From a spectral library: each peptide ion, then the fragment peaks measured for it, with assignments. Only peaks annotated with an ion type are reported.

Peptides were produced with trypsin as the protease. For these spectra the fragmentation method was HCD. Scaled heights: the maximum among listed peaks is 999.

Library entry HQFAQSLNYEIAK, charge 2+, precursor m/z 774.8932
110.0714	999	immonium H
120.0808	101	immonium F
129.1022	242	y1-H2O
130.0861	155	y1-NH3
136.0755	345	immonium Y
147.1124	238	y1
200.1399	61	y2-H2O
201.1239	65	y2-NH3
218.1495	389	y2
248.1143	128	b2-H2O
248.1395	61	internal-QF-CO
249.0972	434	b2-NH3
266.1242	644	b2
276.1355	48	internal-QF
278.1128	140	internal-NY
293.1125	107	internal-YE
315.1672	71	internal-SLN
331.2328	137	y3
341.1580	50	b6-H2O^2+
347.1702	112	internal-QFA
350.1632	49	b6^2+
395.1811	250	b3-H2O
407.1558	131	internal-NYE
413.1921	131	b3
460.2750	123	y4
484.2289	124	b4
520.2394	48	internal-LNYE
545.2578	147	b9^2+
612.2883	169	b5
623.3389	119	y5
681.3107	103	b6-H2O
699.3206	132	b6
737.3843	89	y6
794.3997	57	b7-H2O
812.4043	118	b7
850.4664	62	y7
909.4270	48	b8-NH3
926.4458	313	b8
937.5040	132	y8
1048.5319	45	y9-NH3
1065.5551	47	y9
1089.5028	88	b9
1136.5969	112	y10
1201.5338	44	b10-NH3
1202.5308	45	b10-NH3 iso1
1218.5483	172	b10
1283.6552	128	y11
P(correct): 0.99

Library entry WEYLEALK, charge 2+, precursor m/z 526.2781
84.0448	141	immonium E-H2O
84.0809	220	immonium K-NH3
86.0967	658	immonium L/I
102.0551	35	immonium E
129.1021	287	y1-H2O
130.0859	153	y1-NH3
136.0759	186	immonium Y
147.1121	274	y1
159.0912	999	immonium W
260.1954	130	y2
288.1325	50	a2
314.1695	165	internal-LEA
316.1281	75	b2
331.2336	216	y3
406.1970	77	internal-EYL
460.2723	61	y4
477.2330	144	internal-YLEA
573.3572	48	y5
736.4147	156	y6
865.4537	58	y7
P(correct): 0.99

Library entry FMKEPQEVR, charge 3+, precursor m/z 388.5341
84.0448	65	immonium E-H2O
84.0812	175	immonium K-NH3
101.0712	21	immonium Q
102.0552	29	immonium E
104.0530	72	immonium M
112.0869	12	immonium R-NH3
120.0808	999	immonium F
158.0945	45	y1-NH3
175.1188	145	y1
226.1183	23	internal-PQ
240.1340	61	internal-KE-H2O
251.1210	66	a2
257.1608	31	y2-NH3
258.1428	15	internal-KE
260.1422	57	internal-MK
274.1870	176	y2
306.1605	24	y5-NH3^2+
314.6736	50	y5^2+
337.1491	18	internal-EPQ-H2O
355.1609	19	internal-EPQ
385.2180	22	y3-H2O
403.2299	68	y3
443.2422	23	y7^2+
514.2615	81	y4-NH3
531.2818	33	y4
536.2520	26	b4
611.3138	23	y5-NH3
628.3403	303	y5
739.3721	49	y6-H2O
757.3821	101	y6
885.4747	17	y7
P(correct): 0.99